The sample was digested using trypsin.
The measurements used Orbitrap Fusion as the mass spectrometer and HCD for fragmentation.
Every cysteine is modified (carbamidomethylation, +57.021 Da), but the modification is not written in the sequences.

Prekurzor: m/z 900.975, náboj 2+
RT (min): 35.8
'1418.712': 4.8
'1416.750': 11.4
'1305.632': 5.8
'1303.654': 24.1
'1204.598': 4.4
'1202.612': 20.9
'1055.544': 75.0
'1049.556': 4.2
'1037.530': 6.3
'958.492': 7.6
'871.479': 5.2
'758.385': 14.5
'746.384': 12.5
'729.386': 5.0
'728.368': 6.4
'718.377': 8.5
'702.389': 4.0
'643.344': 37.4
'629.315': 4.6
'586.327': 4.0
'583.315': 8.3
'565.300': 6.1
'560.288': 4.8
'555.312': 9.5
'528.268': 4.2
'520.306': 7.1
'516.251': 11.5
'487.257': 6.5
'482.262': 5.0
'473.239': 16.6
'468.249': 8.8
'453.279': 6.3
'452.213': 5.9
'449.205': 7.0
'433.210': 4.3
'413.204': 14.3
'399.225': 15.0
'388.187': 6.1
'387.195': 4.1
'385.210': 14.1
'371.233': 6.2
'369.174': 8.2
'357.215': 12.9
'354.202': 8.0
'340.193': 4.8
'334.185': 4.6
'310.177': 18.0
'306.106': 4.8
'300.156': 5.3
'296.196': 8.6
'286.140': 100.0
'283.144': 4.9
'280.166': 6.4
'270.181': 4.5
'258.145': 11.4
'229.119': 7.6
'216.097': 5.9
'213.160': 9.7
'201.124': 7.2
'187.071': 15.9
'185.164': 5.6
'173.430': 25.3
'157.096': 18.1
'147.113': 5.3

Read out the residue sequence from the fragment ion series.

The 2+ precursor ion, m/z 900.975, has neutral mass 1799.935 Da.

Series: y; read from: C-terminus; start: water plus a proton (19.018):
y1 147.113: +128.095 = K
y2 310.177: +163.064 = Y
y3 473.239: +163.062 = Y
y4 586.327: +113.088 = L/I
y5 643.344: +57.017 = G
y6 758.385: +115.041 = D
y8 958.492: +200.107 = tentatively L/I + S, or T + V, order unknown
y9 1055.544: +97.052 = P
y10 1202.612: +147.068 = F
y11 1303.654: +101.042 = T
y12 1416.750: +113.096 = L/I
Step from the final y ion to the whole peptide (MH+): 384.19 = a gap, not read here

Series: b; read from: N-terminus; start: a proton (1.007):
b ion 157.096: +156.089 = tentatively R, or G + V, order unknown
b ion 286.140: +129.044 = E
b ion 385.210: +99.070 = V

What the steps support is <gap 156.089>EVLTFP<gap 200.107>DGLYYK; they leave the rest open. Mass does not tell L from I, so L stands for either.

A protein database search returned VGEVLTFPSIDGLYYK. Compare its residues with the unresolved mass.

156.089: VG, 156.090 by calculation
200.107: SI, 200.116 by calculation
The whole peptide comes to 1799.935 Da, against 1799.935 measured.

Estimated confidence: very high
Peak identities: 147.113 -> y1, 310.177 -> y2, 473.239 -> y3, 586.327 -> y4, 643.344 -> y5, 758.385 -> y6, 958.492 -> y8, 1055.544 -> y9, 528.268 -> y9++, 1202.612 -> y10, 1303.654 -> y11, 1416.750 -> y12, 157.096 -> b2, 286.140 -> b3, 385.210 -> b4, 1037.530 -> y9-H2O, 258.145 -> a3, 357.215 -> a4, 185.164 -> VL-CO internal, 187.071 -> GE internal, 201.124 -> SI internal, 213.160 -> VL internal, 229.119 -> EV internal, 399.225 -> GEVL internal, 413.204 -> PSID internal, 433.210 -> TFPS internal, 449.205 -> DGLY internal